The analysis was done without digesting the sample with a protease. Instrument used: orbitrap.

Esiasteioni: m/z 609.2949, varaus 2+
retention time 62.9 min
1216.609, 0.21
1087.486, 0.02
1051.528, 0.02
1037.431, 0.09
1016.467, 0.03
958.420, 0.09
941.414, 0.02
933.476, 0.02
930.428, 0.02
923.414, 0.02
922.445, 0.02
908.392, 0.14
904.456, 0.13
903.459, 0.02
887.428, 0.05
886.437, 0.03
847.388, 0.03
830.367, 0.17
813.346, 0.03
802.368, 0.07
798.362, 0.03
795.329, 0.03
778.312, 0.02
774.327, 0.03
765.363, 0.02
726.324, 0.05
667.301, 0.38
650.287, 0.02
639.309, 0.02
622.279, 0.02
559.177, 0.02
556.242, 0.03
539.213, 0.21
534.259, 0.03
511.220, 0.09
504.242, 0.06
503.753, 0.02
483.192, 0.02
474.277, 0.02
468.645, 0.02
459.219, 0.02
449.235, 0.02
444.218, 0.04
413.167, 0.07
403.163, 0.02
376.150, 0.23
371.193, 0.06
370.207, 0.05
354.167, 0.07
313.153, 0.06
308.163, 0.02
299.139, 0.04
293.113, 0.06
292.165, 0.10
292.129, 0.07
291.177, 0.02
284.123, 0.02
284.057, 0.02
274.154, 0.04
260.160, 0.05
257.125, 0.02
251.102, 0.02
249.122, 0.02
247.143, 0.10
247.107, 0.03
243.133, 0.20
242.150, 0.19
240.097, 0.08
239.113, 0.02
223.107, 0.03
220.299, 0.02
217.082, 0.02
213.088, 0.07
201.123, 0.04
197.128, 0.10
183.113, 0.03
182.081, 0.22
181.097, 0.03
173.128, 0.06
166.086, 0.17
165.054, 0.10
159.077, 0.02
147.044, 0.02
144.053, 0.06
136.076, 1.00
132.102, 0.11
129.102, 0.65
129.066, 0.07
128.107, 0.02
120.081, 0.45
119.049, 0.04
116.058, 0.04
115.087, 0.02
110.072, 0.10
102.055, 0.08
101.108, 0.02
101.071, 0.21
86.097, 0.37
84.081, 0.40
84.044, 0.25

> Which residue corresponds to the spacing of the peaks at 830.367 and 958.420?
The separation is 128.053, consistent with glutamine (Q) at residue mass 128.059.

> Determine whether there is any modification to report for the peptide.
No, there is none to report.

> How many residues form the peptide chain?
The peptide has 9 residues.

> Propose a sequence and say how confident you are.
KYPDYYQQI (99%)

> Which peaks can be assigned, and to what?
{"136.076": "Y immonium", "84.081": "K-NH3 immonium", "667.301": "b5", "86.097": "L/I immonium", "84.044": "Q-NH3 immonium", "376.150": "internal YPD", "101.071": "Q immonium", "539.213": "internal YPDY", "243.133": "y2-NH3", "242.150": "y2-H2O", "830.367": "b6", "908.392": "y7-H2O", "132.102": "y1", "292.165": "b2", "958.420": "b7", "802.368": "a6", "504.242": "b4", "371.193": "y3-NH3", "370.207": "y3-H2O", "260.160": "y2", "274.154": "b2-H2O", "795.329": "internal PDYYQQ", "534.259": "y4-NH3", "813.346": "b6-NH3", "941.414": "b7-NH3", "639.309": "a5", "930.428": "a7", "650.287": "b5-NH3", "101.108": "a1"}